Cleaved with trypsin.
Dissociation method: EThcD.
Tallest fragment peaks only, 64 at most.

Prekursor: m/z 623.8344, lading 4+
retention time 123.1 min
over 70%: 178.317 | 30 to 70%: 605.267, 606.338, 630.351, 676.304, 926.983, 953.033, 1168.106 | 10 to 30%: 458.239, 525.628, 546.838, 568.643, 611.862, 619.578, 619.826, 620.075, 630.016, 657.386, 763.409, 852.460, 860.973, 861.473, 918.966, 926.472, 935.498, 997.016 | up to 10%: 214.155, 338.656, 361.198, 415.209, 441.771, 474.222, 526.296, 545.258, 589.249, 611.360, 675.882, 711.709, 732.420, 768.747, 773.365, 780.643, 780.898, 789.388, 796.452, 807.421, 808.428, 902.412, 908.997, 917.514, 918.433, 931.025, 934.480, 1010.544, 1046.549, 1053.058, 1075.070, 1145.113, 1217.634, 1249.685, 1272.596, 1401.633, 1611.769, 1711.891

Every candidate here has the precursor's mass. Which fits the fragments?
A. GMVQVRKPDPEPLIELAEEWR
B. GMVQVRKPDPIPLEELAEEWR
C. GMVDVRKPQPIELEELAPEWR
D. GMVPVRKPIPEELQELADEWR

It's D: GMVPVRKPIPEELQELADEWR. The matched b, y, c and z ions number 7 for A, 7 for B, 7 for C and 38 for D.

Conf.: 0.90
Peak assignments: y(2) at 361.20, y(4) at 605.27, y(5) at 676.30, y(5)++ at 338.66, y(6) at 789.39, y(7) at 918.43, y(15)++ at 926.98, y(19)+++ at 768.75, z(3) at 474.22, z(4) at 589.25, z(6) at 773.37, z(7) at 902.41, z(10) at 1272.60, z(11) at 1401.63, z(13) at 1611.77, z(15)++ at 918.97, z(16)++ at 997.02, z(17)++ at 1046.55, z(19)+++ at 763.41, b(14)+++ at 525.63, b(15)++ at 852.46, b(15)+++ at 568.64, b(16)++ at 909.00, b(16)+++ at 606.34, b(17)+++ at 630.02, c(6) at 657.39, c(8)++ at 441.77, c(10)++ at 546.84, c(11)++ at 611.36, c(12)++ at 675.88, c(13)++ at 732.42, c(14)++ at 796.45, c(15)++ at 860.97, c(16)++ at 917.51, c(17)++ at 953.03, c(18)++ at 1010.54, c(19)++ at 1075.07, c(20)++ at 1168.11, prec-NH3++++ at 619.58, c(11)++ M+1 at 611.86, prec-NH3++++ M+1 at 619.83, prec-NH3++++ M+2 at 620.08, b(17)+++ M+1 at 630.35, c(15)++ M+1 at 861.47